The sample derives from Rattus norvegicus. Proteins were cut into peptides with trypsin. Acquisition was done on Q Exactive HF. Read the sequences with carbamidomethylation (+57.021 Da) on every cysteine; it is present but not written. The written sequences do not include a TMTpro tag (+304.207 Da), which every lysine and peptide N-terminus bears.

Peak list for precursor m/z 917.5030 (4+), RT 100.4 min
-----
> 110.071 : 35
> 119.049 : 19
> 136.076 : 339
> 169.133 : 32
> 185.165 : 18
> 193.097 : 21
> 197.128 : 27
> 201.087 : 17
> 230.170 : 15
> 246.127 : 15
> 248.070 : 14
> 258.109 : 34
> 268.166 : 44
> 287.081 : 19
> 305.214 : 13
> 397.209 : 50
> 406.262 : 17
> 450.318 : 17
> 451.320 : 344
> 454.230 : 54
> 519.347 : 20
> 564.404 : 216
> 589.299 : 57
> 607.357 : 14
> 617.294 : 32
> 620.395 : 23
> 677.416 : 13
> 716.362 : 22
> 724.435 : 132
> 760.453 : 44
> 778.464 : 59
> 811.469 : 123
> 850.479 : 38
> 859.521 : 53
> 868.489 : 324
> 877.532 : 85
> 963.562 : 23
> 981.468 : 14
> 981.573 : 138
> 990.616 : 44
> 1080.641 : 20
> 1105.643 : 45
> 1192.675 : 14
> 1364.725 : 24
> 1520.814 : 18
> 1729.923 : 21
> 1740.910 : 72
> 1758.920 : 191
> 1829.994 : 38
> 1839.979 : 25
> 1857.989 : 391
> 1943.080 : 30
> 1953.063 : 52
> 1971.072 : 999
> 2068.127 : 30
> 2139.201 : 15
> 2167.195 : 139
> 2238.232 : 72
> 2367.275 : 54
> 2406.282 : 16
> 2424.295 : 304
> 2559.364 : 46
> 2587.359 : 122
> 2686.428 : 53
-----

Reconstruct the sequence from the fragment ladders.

For precursor m/z 917.5030 and charge 4+: neutral mass 3665.983 Da.

y-ion ladder, read starting at the C-terminus, from H2O plus a proton (19.018):
y1 451.320: +432.302 = K(+304.21)
y2 564.404: +113.084 = L/I
y3 724.435: +160.031 = C(+57.02)
y4 811.469: +87.034 = S
y5 868.489: +57.020 = G
y6 981.573: +113.084 = L/I
y7 1080.641: +99.068 = V
Delta (MH+ - last y): 2586.35 = a gap of unknown composition

b ladder (N-terminus first), start = proton (1.007):
b1 406.262: +405.255 = T with the terminal +304.21
b2 519.347: +113.085 = L/I
b3 620.395: +101.048 = T
b4 677.416: +57.021 = G
b5 778.464: +101.048 = T
b6 877.532: +99.068 = V
b7 990.616: +113.084 = L/I
b8 1105.643: +115.027 = D
b9 1192.675: +87.032 = S
b11 1364.725: +172.050 = a mass that would fit D + G
b(n) 1520.814: +156.089 = a mass that would fit R, or G + V
b(n) 1758.920: +238.106 = a mass that would fit H + T
b(n) 1857.989: +99.069 = V
b(n) 1971.072: +113.083 = L/I
b(n) 2068.127: +97.055 = P
b(n) 2167.195: +99.068 = V
b(n) 2238.232: +71.037 = A
b(n) 2367.275: +129.043 = E
b(n) 2424.295: +57.020 = G
b(n) 2587.359: +163.064 = Y
b(n) 2686.428: +99.069 = V

These steps get as far as TLTGTVLDS<172.050><156.089><238.106>VLPVAEGYVLGSCLK, leaving the gaps open. L stands for leucine or isoleucine, which have the same mass.

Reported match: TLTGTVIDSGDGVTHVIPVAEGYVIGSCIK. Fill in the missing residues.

- GD: calculated 172.048, observed 172.050
- GV: calculated 156.090, observed 156.089
- TH: calculated 238.107, observed 238.106
Peptide mass: 3665.984 Da (calculated).

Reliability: 99%
Assignments: 1971.072 [b17], 1857.989 [b16], 451.320 [y1], 136.076 [Y immonium], 868.489 [y5], 2424.295 [b22], 564.404 [y2], 1758.920 [b15], 2167.195 [b19], 981.573 [y6], 724.435 [y3], 811.469 [y4], 2587.359 [b23], 877.532 [b6], 2238.232 [b20], 1740.910 [b15-18], 778.464 [b5], 454.230 [internal-PVAEG], 2367.275 [b21], 2686.428 [b24], 859.521 [b6-18], 1953.063 [b17-18], 397.209 [internal-PVAE], 2559.364 [a23], 1105.643 [b8], 268.166 [internal-PVA], 760.453 [b5-18], 990.616 [b7], 1829.994 [a16], 850.479 [y5-18], 110.071 [H immonium], 258.109 [internal-AEG], 617.294 [internal-PVAEGY], 169.133 [internal-PV-28], 2068.127 [b18], 1943.080 [a17], 197.128 [internal-PV], 1839.979 [b16-18], 1364.725 [b11], 963.562 [y6-18], 620.395 [b3], 1080.641 [y7], 519.347 [b2], 1520.814 [b13], 201.087 [internal-AE], 406.262 [b1], 2406.282 [b22-18], 2139.201 [a19], 1192.675 [b9], 248.070 [internal-SC], 677.416 [b4], 305.214 [whole tag]